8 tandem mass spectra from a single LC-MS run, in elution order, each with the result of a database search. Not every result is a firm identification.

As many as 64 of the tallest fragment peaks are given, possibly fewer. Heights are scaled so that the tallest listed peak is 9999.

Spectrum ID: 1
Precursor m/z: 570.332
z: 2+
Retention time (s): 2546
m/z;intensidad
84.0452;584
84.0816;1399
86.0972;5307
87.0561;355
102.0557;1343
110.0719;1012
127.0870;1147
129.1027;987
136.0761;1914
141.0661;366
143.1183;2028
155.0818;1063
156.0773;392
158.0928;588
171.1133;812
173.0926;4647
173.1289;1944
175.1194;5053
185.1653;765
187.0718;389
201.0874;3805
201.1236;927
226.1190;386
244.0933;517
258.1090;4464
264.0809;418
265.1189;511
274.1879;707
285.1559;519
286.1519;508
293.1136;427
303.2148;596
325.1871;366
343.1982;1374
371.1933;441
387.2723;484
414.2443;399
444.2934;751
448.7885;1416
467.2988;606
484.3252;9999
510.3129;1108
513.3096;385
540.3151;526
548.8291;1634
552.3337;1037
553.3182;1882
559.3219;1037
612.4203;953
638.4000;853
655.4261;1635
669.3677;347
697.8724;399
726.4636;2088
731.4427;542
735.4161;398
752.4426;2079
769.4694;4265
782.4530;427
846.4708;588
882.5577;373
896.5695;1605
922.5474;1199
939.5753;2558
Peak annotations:
* 84.0452 = immonium E-H2O
* 86.0972 = immonium L/I
* 87.0561 = immonium N
* 102.0557 = immonium E
* 143.1183 = int GL-CO
* 158.0928 = y1-NH3
* 171.1133 = int GL
* 173.0926 = a2
* 175.1194 = y1
* 187.0718 = int EG
* 201.0874 = b2
* 258.1090 = b3
* 274.1879 = y2
* 285.1559 = int GLN
* 286.1519 = int NK[Carbamyl]
* 343.1982 = a4
* 371.1933 = b4
* 387.2723 = y3
* 467.2988 = y4-NH3
* 484.3252 = y4
* 638.4000 = y5-NH3
* 655.4261 = y5
* 752.4426 = y6-NH3
* 769.4694 = y6
* 882.5577 = y7
* 922.5474 = y8-NH3
* 939.5753 = y8
Ranking: {"AEGLNK[Carbamyl]PIVR": 0.90}
Formula: C49H86N16O15
Calculated monoisotopic mass: 1138.6459 Da
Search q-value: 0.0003
Neutral mass: 1138.649 Da

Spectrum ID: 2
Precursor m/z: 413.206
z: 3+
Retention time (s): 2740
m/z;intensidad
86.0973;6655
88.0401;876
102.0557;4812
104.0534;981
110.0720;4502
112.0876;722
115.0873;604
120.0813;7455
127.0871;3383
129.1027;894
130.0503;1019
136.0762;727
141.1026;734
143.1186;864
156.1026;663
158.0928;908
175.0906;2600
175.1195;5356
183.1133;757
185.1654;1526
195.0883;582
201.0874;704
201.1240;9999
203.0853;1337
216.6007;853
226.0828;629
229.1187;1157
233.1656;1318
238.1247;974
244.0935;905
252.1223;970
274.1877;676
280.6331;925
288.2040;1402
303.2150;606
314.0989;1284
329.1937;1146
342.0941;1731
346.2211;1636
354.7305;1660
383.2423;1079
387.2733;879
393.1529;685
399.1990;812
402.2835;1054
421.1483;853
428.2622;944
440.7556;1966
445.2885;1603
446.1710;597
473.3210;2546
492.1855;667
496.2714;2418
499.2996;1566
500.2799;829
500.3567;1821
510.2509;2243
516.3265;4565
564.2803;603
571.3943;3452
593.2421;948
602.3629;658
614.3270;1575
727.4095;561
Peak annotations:
* 102.0557 = immonium E
* 104.0534 = immonium M
* 112.0876 = immonium R-NH3
* 120.0813 = immonium F
* 158.0928 = y1-NH3
* 175.0906 = a2
* 175.1195 = y1
* 203.0853 = b2
* 329.1937 = y2-NH3
* 346.2211 = y2
* 428.2622 = y3-NH3
* 445.2885 = y3
* 446.1710 = b4
* 499.2996 = y4-NH3
* 516.3265 = y4
* 593.2421 = b5
Ranking: {"AMENFEAVK[Carbamyl]R": 0.90}
Formula: C52H84N16O17S
Calculated monoisotopic mass: 1236.5921 Da
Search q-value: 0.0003
Neutral mass: 1236.596 Da

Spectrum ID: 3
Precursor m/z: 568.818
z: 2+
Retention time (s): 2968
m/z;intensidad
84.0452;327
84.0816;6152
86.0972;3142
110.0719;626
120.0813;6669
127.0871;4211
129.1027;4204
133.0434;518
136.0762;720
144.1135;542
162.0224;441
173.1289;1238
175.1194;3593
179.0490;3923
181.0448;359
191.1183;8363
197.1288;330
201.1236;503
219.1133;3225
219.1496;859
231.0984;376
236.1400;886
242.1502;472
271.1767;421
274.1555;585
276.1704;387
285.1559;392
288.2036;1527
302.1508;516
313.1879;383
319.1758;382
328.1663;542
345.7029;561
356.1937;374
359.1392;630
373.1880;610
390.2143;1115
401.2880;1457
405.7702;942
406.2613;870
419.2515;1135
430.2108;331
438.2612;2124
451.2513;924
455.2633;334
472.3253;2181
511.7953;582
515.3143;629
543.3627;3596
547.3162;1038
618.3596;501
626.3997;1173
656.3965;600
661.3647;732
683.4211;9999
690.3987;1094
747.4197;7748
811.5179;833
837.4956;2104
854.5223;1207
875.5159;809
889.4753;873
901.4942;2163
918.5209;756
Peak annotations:
* 86.0972 = immonium L/I
* 120.0813 = immonium F
* 175.1194 = y1
* 191.1183 = a2
* 219.1133 = b2
* 271.1767 = y2-NH3
* 288.2036 = y2
* 319.1758 = int FK[Carbamyl]
* 345.7029 = y6++
* 373.1880 = b3-NH3
* 390.2143 = b3
* 401.2880 = y3
* 430.2108 = b4-NH3
* 451.2513 = y8-NH3++
* 472.3253 = y4
* 543.3627 = y5
* 626.3997 = y6-CH4SO
* 683.4211 = y7-CH4SO
* 690.3987 = y6
* 747.4197 = y7
* 854.5223 = y8-CH4SO
* 901.4942 = y8-NH3
* 918.5209 = y8
Ranking: {"AFK[Carbamyl]GM[Oxidation]AAILR": 0.80, "[Carbamyl]-AFKGM[Oxidation]AAILR": 0.10}
Positional isomers that this scan does not fully resolve.
Source protein: Peptide chain release factor subunit 1 (prf1, P61731)
Protein positions: 407-416
Neutral mass: 1135.621 Da

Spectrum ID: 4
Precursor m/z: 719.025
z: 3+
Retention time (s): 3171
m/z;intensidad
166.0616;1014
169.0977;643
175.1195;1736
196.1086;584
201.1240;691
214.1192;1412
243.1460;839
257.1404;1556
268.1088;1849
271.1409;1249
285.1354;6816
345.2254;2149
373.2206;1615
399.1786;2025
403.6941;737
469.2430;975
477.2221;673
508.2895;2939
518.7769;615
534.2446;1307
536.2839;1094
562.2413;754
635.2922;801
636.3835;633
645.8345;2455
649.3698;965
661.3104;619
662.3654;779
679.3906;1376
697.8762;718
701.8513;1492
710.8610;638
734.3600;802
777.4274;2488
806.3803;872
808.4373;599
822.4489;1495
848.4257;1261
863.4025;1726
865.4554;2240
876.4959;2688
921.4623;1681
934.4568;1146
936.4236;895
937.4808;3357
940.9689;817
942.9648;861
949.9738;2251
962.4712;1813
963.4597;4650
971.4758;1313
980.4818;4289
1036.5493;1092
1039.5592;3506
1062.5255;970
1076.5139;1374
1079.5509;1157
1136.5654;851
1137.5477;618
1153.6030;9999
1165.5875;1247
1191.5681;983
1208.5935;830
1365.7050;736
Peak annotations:
* 175.1195 = y1
* 196.1086 = b3-H2O
* 214.1192 = b3
* 243.1460 = a4
* 271.1409 = b4
* 345.2254 = y3
* 477.2221 = int PNAGH
* 508.2895 = y4
* 662.3654 = y5-NH3
* 679.3906 = y5
* 808.4373 = y6
* 848.4257 = y7-NH3
* 865.4554 = y7
* 934.4568 = y17-NH3++
* 942.9648 = y17++
* 962.4712 = y8-H2O
* 963.4597 = y8-NH3
* 971.4758 = y18++
* 980.4818 = y8
* 1062.5255 = y9-NH3
* 1076.5139 = b12
* 1079.5509 = y9
* 1191.5681 = y10-NH3
* 1208.5935 = y10
Ranking: {"GGVGPNAGHTVEVDGEK[Carbamyl]YGIR": 0.90}
Formula: C91H143N29O32
Calculated monoisotopic mass: 2154.0454 Da
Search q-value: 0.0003
Source protein: Adenylosuccinate synthetase (purA, Q6LXC0)
Protein positions: 35-55
Neutral mass: 2154.053 Da

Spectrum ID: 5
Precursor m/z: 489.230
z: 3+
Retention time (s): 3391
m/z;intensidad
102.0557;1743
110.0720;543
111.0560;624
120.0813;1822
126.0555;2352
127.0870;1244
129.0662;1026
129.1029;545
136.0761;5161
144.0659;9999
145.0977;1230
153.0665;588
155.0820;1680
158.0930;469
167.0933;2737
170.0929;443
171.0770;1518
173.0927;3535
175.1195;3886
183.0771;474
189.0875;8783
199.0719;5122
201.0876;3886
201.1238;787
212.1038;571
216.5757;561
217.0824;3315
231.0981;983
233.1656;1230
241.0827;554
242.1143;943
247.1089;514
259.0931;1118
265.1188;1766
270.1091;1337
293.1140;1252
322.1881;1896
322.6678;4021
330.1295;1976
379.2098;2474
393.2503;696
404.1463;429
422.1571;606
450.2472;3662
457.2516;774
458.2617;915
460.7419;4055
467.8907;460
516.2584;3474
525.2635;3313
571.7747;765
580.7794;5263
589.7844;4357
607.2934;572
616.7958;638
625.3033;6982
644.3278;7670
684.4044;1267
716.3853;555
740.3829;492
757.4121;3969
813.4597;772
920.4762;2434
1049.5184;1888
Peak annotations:
* 102.0557 = immonium E
* 110.0720 = immonium H
* 120.0813 = immonium F
* 136.0761 = immonium Y
* 145.0977 = int TA-CO
* 155.0820 = int TA-H2O
* 158.0930 = y1-NH3
* 173.0927 = int TA
* 175.1195 = y1
* 183.0771 = int AE-H2O
* 189.0875 = a2
* 199.0719 = b2-H2O
* 201.0876 = int AE
* 217.0824 = b2
* 231.0981 = int EE-CO
* 241.0827 = int EE-H2O
* 259.0931 = int EE
* 265.1188 = int EY-CO
* 270.1091 = b3-H2O
* 293.1140 = int EY
* 322.1881 = y2
* 322.6678 = y4++
* 330.1295 = int AEE
* 379.2098 = y5++
* 404.1463 = int EEY-H2O
* 422.1571 = int EEY
* 450.2472 = y3
* 460.7419 = y6++
* 516.2584 = y7-H2O++
* 525.2635 = y7++
* 580.7794 = y8-H2O++
* 589.7844 = y8++
* 616.7958 = y9-NH3++
* 625.3033 = y9++
* 644.3278 = y4
* 740.3829 = y5-NH3
* 757.4121 = y5
* 920.4762 = y6
* 1049.5184 = y7
Ranking: {"DTAEEYLH[Carbamidomethyl]QFR": 0.90}
Formula: C64H92N18O22
Calculated monoisotopic mass: 1464.6634 Da
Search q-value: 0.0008
Neutral mass: 1464.668 Da

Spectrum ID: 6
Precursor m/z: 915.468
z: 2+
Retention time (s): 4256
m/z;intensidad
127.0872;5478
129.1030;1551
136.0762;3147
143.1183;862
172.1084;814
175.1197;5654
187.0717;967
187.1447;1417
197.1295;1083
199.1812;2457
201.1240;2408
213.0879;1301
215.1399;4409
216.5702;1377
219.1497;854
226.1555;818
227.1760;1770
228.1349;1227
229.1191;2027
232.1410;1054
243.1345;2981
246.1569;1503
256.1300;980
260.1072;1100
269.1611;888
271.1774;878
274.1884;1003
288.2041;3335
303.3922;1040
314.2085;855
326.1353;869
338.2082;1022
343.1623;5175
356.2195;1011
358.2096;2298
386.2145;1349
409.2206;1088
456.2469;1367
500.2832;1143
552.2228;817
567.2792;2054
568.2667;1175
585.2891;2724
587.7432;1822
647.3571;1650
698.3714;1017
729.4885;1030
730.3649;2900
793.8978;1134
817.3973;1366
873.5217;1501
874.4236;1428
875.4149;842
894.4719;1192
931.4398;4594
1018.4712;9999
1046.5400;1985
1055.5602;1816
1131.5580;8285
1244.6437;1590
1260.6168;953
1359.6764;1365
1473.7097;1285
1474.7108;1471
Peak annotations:
* 136.0762 = immonium Y
* 175.1197 = y1
* 199.1812 = int IL-CO
* 201.1240 = int LS
* 215.1399 = a2
* 227.1760 = int IL
* 228.1349 = int LN
* 229.1191 = int DI
* 243.1345 = b2
* 246.1569 = y2
* 314.2085 = int ILS
* 338.2082 = b3-H2O
* 343.1623 = int LND
* 356.2195 = b3
* 409.2206 = y3
* 456.2469 = int ILND
* 567.2792 = b5-H2O
* 568.2667 = b5-NH3
* 585.2891 = b5
* 698.3714 = b6
* 730.3649 = y6
* 793.8978 = y15++
* 817.3973 = y7
* 874.4236 = y8
* 931.4398 = y9
* 1018.4712 = y10
* 1131.5580 = y11
* 1244.6437 = y12
* 1359.6764 = y13
* 1473.7097 = y14
* 1474.7108 = y14 13C
Ranking: {"EILNDILSGGSPSHYAR at M+1": 0.99}
Formula: C79H125N23O27
Calculated monoisotopic mass: 1827.9115 Da
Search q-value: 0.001
Source protein: DNA primase large subunit PriL (priL, A0A7J9PUD4)
Protein positions: 234-250
Neutral mass: 1828.921 Da (M+1 peak)

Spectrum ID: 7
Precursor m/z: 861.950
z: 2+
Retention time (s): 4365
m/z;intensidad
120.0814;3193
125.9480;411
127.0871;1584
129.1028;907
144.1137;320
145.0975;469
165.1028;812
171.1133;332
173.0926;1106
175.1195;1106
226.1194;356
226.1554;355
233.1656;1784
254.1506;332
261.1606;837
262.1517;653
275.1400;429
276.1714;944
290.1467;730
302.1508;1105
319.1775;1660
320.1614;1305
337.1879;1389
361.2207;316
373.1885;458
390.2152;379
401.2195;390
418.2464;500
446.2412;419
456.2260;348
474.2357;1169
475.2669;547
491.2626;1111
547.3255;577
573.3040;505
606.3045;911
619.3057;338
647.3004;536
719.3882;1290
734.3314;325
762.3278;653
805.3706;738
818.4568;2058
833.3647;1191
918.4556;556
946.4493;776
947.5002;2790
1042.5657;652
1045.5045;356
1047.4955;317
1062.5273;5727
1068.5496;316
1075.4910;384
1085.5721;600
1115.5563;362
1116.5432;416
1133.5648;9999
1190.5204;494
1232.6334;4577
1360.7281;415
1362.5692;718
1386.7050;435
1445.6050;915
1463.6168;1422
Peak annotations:
* 120.0814 = immonium F
* 145.0975 = a2
* 171.1133 = int VA
* 173.0926 = b2
* 175.1195 = y1
* 302.1508 = b3-H2O
* 319.1775 = int FK[Carbamyl]
* 320.1614 = b3
* 361.2207 = y3
* 390.2152 = int AFK[Carbamyl]
* 401.2195 = y7-NH3++
* 418.2464 = int FK[Carbamyl]V
* 474.2357 = b4-NH3
* 475.2669 = y4
* 491.2626 = b4
* 573.3040 = b5-NH3
* 606.3045 = y5
* 719.3882 = y6
* 818.4568 = y7
* 947.5002 = y8
* 1045.5045 = y9-NH3
* 1062.5273 = y9
* 1115.5563 = y10-H2O
* 1116.5432 = y10-NH3
* 1133.5648 = y10
* 1232.6334 = y11
* 1386.7050 = y12-NH3
Ranking: {"TAFK[Carbamyl]VADEVLMNSVR": 0.90}
Formula: C74H123N21O24S
Calculated monoisotopic mass: 1721.8771 Da
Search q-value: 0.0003
Neutral mass: 1721.885 Da

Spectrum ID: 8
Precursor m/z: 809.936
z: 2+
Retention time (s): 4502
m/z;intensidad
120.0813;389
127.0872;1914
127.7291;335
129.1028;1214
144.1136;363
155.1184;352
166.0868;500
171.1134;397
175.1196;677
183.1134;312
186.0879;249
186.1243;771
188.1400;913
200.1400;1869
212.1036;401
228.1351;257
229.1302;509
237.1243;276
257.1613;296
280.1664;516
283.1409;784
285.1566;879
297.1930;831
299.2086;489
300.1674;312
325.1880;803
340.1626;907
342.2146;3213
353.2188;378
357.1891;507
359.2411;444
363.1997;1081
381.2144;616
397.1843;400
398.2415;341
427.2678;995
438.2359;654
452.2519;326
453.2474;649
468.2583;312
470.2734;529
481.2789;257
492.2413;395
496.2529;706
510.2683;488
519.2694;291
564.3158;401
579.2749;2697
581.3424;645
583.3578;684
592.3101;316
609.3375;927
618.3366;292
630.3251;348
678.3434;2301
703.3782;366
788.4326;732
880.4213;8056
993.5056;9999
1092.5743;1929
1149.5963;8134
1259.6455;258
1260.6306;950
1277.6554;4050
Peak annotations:
* 171.1134 = b2
* 175.1196 = y1
* 186.0879 = int QG
* 229.1302 = int GK[Carbamyl]
* 285.1566 = int QGV
* 300.1674 = int K[Carbamyl]Q
* 325.1880 = b3-NH3
* 342.2146 = b3
* 357.1891 = int GK[Carbamyl]Q
* 363.1997 = y3
* 398.2415 = int QGVI
* 453.2474 = b4-NH3
* 470.2734 = b4
* 492.2413 = y4
* 510.2683 = b5-NH3
* 564.3158 = b11++
* 579.2749 = y5
* 609.3375 = b6-NH3
* 630.3251 = y12-H2O++
* 678.3434 = y6
* 880.4213 = y8
* 993.5056 = y9
* 1092.5743 = y10
* 1149.5963 = y11
* 1259.6455 = y12-H2O
* 1260.6306 = y12-NH3
* 1277.6554 = y12
Ranking: {"IGK[Carbamyl]QGVIAMVSESTR": 0.85}
Formula: C67H119N21O23S
Calculated monoisotopic mass: 1617.8508 Da
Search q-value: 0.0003
Neutral mass: 1617.857 Da

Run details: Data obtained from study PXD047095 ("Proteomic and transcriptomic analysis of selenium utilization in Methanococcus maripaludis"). Organism(s): Methanococcus maripaludis. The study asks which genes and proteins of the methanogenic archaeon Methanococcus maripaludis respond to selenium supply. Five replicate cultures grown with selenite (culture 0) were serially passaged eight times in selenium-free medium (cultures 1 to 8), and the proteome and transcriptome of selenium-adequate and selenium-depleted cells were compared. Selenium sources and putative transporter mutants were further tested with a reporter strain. Sample details: strain: JJ (DSM 2067); genome: CP026606; material: cells; medium: McSe medium. The sample was digested using trypsin. Run on Q Exactive, fragmented with HCD.